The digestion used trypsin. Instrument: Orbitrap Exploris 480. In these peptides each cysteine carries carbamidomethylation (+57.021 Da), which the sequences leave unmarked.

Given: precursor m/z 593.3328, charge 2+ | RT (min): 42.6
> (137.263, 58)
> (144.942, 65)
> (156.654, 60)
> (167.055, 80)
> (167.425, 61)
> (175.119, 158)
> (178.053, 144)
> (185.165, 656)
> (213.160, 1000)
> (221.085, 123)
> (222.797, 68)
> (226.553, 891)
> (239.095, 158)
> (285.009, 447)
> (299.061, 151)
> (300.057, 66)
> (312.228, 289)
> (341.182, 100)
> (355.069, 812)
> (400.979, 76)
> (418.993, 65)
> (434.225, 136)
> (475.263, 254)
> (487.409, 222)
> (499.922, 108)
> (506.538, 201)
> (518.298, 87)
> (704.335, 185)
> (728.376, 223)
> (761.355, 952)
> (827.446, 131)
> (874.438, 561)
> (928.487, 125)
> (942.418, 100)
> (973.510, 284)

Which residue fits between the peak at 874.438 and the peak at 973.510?
The step is 99.072; valine (V) has residue mass 99.068 and matches it.

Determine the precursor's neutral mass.
(m/z − 1.00728) × 2 = 1184.651 Da.

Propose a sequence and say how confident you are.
{"VLVIGGGDGGSVR": 0.99}

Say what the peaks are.
y1 175.119
a2 185.165
b2 213.160
b3 312.228
y5 475.263
y8 704.335
y9 761.355
y10 874.438
y11 973.510

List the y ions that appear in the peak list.
y1, y5, y8, y9, y10 and y11.